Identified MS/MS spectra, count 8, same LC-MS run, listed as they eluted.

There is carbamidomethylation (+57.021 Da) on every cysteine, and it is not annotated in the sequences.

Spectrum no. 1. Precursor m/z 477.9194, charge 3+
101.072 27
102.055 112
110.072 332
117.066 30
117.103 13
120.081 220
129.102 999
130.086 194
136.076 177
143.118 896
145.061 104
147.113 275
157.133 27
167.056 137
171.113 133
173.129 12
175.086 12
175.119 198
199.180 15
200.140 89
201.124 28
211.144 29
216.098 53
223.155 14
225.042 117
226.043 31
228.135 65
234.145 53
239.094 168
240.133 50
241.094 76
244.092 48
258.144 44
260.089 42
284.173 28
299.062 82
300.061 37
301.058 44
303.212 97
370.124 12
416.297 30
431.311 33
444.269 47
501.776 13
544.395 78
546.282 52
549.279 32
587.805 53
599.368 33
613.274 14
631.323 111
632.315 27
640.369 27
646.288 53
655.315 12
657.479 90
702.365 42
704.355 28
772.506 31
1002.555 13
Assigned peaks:
  129.102 y1-H2O
  130.086 y1-NH3
  143.118 a2
  147.113 y1
  171.113 b2
  240.133 b3-H2O
  258.144 b3
  260.089 internal SGD
  303.212 y2
  431.311 y3
  444.269 y7(2+)
  501.776 y8(2+)
  544.395 y4
  587.805 y10(2+)
  631.323 y11(2+)
  657.479 y5
  772.506 y6
  1002.555 y8
Putative peptide: GISGDDDDLLKRK
Confidence: near certain
Measured neutral mass: 1430.736 Da

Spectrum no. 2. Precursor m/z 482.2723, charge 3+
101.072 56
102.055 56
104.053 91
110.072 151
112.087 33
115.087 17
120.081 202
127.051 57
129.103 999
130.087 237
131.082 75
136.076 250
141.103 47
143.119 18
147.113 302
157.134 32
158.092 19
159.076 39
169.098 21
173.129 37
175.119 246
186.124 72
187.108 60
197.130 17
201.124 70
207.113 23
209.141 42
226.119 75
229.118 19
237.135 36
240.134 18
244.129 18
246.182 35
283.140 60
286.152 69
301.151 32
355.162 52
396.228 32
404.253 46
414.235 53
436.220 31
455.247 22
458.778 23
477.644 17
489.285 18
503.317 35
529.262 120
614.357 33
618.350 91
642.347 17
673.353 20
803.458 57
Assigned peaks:
  129.103 y1-H2O
  130.087 y1-NH3
  147.113 y1
  246.182 y2
  283.140 b3-H2O
  301.151 b3
  396.228 b4-H2O
  404.253 y4
  414.235 b4
  458.778 y9(2+)
  503.317 y5
  529.262 b5
  618.350 y6
  642.347 b6
  803.458 y8
Putative peptide: GDKIDIGKDVSAVK
Confidence: near certain
Measured neutral mass: 1443.795 Da

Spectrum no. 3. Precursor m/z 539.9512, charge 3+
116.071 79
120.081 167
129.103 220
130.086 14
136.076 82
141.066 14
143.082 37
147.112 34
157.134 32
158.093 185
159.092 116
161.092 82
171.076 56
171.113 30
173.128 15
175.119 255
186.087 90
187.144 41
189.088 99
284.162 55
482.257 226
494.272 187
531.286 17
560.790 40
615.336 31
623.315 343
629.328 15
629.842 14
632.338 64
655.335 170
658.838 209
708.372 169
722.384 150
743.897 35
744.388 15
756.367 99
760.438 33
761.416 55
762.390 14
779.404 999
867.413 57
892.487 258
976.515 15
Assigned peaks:
  120.081 immonium F
  158.093 a2
  159.092 immonium W
  175.119 y1
  186.087 b2
  482.257 b9(2+)
  560.790 y8(2+)
  629.328 b11(2+)
  655.335 y4
  658.838 y10-NH3(2+)
  708.372 y11-NH3(2+)
  743.897 y12-NH3(2+)
  867.413 y6
Putative peptide: NAVGRPRPDFFWR
Confidence: near certain
Measured neutral mass: 1616.832 Da

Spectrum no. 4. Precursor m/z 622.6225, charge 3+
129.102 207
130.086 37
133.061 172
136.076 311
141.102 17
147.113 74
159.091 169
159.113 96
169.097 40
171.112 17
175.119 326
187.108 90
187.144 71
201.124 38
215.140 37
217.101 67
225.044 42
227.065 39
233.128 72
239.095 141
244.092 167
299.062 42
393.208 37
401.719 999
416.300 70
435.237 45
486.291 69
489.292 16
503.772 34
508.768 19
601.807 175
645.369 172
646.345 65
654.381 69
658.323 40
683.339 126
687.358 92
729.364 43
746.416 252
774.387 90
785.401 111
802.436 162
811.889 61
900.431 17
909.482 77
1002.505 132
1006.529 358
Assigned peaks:
  136.076 immonium Y
  159.091 immonium W
  175.119 y1
  227.065 b2-NH3
  244.092 b2
  393.208 y6-NH3(2+)
  401.719 y6(2+)
  435.237 y3
  508.768 y8(2+)
  601.807 y9(2+)
  683.339 y10(2+)
  785.401 y6-NH3
  802.436 y6
  811.889 y12(2+)
  900.431 y7-NH3
Putative peptide: DQEQYWVDPNRPYR
Confidence: near certain
Measured neutral mass: 1864.846 Da

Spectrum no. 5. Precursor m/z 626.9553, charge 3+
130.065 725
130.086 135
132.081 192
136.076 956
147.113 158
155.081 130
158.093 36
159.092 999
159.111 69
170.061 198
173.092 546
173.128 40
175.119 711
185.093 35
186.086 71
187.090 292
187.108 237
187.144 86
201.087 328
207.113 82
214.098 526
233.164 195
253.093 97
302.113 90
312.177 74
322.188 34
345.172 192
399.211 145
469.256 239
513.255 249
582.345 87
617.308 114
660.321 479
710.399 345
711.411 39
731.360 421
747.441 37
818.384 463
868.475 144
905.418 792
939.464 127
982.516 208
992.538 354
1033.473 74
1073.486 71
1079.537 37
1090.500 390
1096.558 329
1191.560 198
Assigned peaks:
  158.093 y1-NH3
  159.092 immonium W
  175.119 y1
  186.086 internal GQ
  302.113 internal WD
  312.177 y2
  345.172 a2
  399.211 y3
  513.255 y4
  660.321 y5
  731.360 y6
  818.384 y7
  905.418 y8
  1033.473 y9
  1073.486 y10-NH3
  1090.500 y10
  1191.560 y11
Putative peptide: WWDVTTGQSSAFNSHR
Confidence: near certain
Measured neutral mass: 1877.844 Da

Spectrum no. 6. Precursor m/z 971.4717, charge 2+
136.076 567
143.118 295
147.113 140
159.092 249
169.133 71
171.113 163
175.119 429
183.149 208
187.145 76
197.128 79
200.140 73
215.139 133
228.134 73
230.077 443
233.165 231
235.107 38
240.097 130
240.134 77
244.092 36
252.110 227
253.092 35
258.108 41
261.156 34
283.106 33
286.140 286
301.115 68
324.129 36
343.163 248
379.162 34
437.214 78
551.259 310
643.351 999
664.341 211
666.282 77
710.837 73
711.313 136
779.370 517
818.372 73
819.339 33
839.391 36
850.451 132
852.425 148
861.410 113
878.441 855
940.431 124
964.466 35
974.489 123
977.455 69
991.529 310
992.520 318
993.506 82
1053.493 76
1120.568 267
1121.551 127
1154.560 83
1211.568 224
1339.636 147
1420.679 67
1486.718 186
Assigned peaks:
  136.076 immonium Y
  175.119 y1
  230.077 b2
  343.163 b3
  852.425 y6
  1211.568 y9
  1339.636 y11
  1486.718 y12
Putative peptide: DNILFGAPFDQEKYER
Confidence: very likely
Measured neutral mass: 1940.929 Da

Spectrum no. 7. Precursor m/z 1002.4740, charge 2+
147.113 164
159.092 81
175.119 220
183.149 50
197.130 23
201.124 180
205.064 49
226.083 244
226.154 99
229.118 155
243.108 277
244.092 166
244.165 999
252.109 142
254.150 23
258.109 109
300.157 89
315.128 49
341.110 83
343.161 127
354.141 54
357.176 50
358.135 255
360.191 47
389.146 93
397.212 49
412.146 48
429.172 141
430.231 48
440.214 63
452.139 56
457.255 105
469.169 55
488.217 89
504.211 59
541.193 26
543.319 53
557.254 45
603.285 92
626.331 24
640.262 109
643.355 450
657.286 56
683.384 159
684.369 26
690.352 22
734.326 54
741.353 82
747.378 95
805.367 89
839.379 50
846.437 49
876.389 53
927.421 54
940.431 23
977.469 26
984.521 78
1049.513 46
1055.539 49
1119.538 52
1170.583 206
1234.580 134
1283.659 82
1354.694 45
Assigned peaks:
  147.113 y1
  201.124 a2
  226.154 y2-H2O
  229.118 b2
  244.165 y2
  258.109 internal DAA
  300.157 internal DAI
  315.128 internal QDA
  343.161 b3
  358.135 internal NQD
  389.146 internal DAAM
  429.172 internal NQDA
  430.231 y4
  543.319 y5
  640.262 b6-NH3
  657.286 b6
  690.352 y6
  747.378 y7
  846.437 y8
  977.469 y9
  984.521 y10-CH4SO
  1119.538 y11
  1170.583 y12-CH4SO
  1234.580 y12
  1283.659 y13-CH4SO
  1354.694 y14-CH4SO
Putative peptide: VENQDAIDAAMVGM(+15.99)LADPK
Confidence: near certain
Measured neutral mass: 2002.933 Da

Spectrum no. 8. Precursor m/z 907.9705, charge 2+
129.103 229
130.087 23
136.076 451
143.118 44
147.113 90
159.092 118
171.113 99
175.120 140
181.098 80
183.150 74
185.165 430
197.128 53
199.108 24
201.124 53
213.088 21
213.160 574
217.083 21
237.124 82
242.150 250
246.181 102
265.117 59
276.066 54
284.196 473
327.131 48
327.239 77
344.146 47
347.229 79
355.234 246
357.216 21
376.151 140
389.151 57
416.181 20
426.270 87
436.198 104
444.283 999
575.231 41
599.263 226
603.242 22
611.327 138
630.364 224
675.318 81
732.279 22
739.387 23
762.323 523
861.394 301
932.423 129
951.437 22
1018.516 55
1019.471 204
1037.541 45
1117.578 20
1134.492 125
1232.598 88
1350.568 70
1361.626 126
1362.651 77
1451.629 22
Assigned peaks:
  129.103 y1-H2O
  130.087 y1-NH3
  143.118 internal VA-CO
  147.113 y1
  159.092 immonium W
  171.113 internal VA
  181.098 internal PT-H2O
  185.165 a2
  199.108 internal PT
  201.124 internal TV
  213.160 b2
  242.150 internal VAA
  246.181 y2
  276.066 internal CD
  284.196 b3
  327.239 a4
  344.146 internal VED
  347.229 y3
  355.234 b4
  389.151 internal CDL
  426.270 y4-H2O
  444.283 y4
  575.231 internal CDLW
  630.364 y5
  1018.516 y8
  1117.578 y9
  1232.598 y10
  1361.626 y11
Putative peptide: LVAAVEDVCDLWPTVK
Confidence: near certain
Measured neutral mass: 1813.926 Da

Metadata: This sample is of Arabidopsis thaliana origin. Sample details: strain: Col-0; material: roots; treatment: naphthyl acetic acid; dose: 5 µM; time: 3 days after treatment (17 days growth); medium: 0.3x Murashige and Skoog, 1% sucrose, liquid; extract: anti-GFP co-immunoprecipitation of crosslinked microsomes. Digest: trypsin. Mass spectrometer used: Q Exactive.